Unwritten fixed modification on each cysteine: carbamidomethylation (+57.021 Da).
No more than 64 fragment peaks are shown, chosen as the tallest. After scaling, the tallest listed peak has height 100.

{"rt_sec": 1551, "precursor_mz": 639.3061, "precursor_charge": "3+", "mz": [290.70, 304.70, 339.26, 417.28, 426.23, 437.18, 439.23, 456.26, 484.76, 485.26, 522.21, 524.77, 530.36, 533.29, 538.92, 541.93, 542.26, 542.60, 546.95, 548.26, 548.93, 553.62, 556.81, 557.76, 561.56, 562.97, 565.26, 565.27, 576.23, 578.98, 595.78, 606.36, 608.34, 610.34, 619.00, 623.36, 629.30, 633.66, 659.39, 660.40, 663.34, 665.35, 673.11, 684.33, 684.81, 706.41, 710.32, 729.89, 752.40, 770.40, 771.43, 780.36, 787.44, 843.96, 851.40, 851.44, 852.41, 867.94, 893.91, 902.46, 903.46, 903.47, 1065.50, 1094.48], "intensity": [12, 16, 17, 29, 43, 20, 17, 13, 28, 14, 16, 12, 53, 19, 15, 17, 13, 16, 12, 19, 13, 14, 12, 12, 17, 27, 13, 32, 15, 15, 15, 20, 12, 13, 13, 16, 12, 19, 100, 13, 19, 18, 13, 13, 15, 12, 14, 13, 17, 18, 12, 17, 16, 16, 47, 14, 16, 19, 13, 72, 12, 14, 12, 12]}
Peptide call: ASHAQLGDAYDQEIREL (confident)
Modified residues: none; Monoisotopic mass: 1914.9072 Da; Precursor error: -5.6 ppm; Intensity explained: 45%; Backbone bonds with an ion: 9 of 16; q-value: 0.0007; From protein: Neurofilament medium polypeptide (NEFM, P07197); Protein positions: 141-157; Measured neutral mass: 1914.896 Da; Order not fixed by the main ion series: A1-L6, R15-L17
Ions assigned: 304.70: b6^2+ | 417.28: y3 | 426.23: b9^2+ | 530.36: y4 | 533.29: y8^2+ | 565.27: b11^2+ | 608.34: b6 | 629.30: b12^2+ | 633.66: p-18^3+ | 659.39: y5 | 660.40: y5 M+1 | 665.35: b7 | 770.40: y6-17 | 780.36: b8 | 787.44: y6 | 851.40: b9 | 902.46: y7 | 903.46: y7 M+1 | 1065.50: y8

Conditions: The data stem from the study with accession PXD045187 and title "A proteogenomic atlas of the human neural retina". In terms of species, the sample is from Homo sapiens. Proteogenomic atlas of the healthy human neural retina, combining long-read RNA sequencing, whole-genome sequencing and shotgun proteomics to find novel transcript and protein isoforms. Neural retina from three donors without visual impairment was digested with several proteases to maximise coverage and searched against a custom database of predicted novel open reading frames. Conditions of this sample: material: neural retina; clinical group: healthy (no visual impairment). Protease used: chymotrypsin. Source instrument: timsTOF Pro 2. Fragment tolerance: 0.5 m/z.